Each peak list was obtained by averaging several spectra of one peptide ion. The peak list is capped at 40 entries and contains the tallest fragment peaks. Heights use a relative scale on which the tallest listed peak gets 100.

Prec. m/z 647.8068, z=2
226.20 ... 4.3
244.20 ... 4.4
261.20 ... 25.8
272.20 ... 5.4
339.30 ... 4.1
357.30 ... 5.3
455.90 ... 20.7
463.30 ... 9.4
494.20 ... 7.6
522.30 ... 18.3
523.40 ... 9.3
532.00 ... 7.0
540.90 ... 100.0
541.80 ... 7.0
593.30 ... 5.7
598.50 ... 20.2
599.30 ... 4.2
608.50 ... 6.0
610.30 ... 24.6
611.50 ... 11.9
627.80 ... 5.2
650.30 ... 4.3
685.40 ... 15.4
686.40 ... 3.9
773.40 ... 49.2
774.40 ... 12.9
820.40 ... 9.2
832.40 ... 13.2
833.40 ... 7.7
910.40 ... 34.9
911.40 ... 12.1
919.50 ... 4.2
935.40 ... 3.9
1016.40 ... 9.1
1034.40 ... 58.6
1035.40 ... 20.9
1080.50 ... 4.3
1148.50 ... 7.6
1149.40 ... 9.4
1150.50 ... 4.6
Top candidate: VDGLHYFSDNK
Estimated probability: 99%
Runners-up: none
Modifications: none
Explained intensity: 84%
Assigned peaks: y9++ 540.90; b9+ 1034.40; y6+ 773.40; y7+ 910.40; y2+ 261.20; y5+ 610.30; b9+ M+1 1035.40; y7++ 455.90; y10++ 598.50; b5+ 522.30; b6+ 685.40; b7+ 832.40; y6+ M+1 774.40; y7+ M+1 911.40; y4+ 463.30; b9-H2O+ 1016.40; b7+ M+1 833.40; a5+ 494.20; b10+ 1148.50; y5-NH3+ 593.30; b3+ 272.20; a4+ 357.30; y9+ 1080.50; b8+ 919.50; b6+ M+1 686.40

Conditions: Sample origin: Escherichia coli. The peptide ions were fragmented by CID. Fragment tolerance: 0.5 m/z.